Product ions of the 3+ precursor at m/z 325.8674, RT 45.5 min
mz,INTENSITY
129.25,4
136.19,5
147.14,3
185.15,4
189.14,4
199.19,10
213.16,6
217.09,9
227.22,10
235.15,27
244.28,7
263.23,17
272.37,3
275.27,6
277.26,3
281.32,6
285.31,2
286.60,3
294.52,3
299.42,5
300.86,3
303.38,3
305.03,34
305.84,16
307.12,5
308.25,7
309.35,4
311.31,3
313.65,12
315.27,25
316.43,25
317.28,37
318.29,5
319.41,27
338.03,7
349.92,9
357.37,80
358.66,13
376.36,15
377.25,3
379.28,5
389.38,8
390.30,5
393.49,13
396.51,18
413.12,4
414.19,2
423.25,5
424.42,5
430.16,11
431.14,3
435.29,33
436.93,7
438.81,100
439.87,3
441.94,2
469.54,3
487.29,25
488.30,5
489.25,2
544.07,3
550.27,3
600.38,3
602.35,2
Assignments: 147.14 = y1; 275.27 = y2; 487.29 = y4; 600.38 = y5; 357.37 = y6++; 438.81 = y7++; 263.23 = b2; 376.36 = b3; 235.15 = a2 or y4-H2O++; 136.19 = imm. Y; 377.25 = b3 isotope; 488.30 = y4 isotope
Interpretation: VYLLPDKK (confidence 99%)
Modified residues: none; Formula: C47H78N10O12; Monoisotopic mass: 974.5801 Da; Precursor error: +0.3 ppm; Cleavages seen: 6 of 7; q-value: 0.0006

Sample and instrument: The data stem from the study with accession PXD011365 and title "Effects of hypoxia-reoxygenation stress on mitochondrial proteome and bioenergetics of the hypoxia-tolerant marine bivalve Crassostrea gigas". Organism: Magallana gigas. Experimental condition: material: gill mitochondria; extract: phosphoprotein-enriched mitochondrial proteins. Digestion was done with trypsin. These are CID spectra. Fragment tolerance: 0.5 m/z.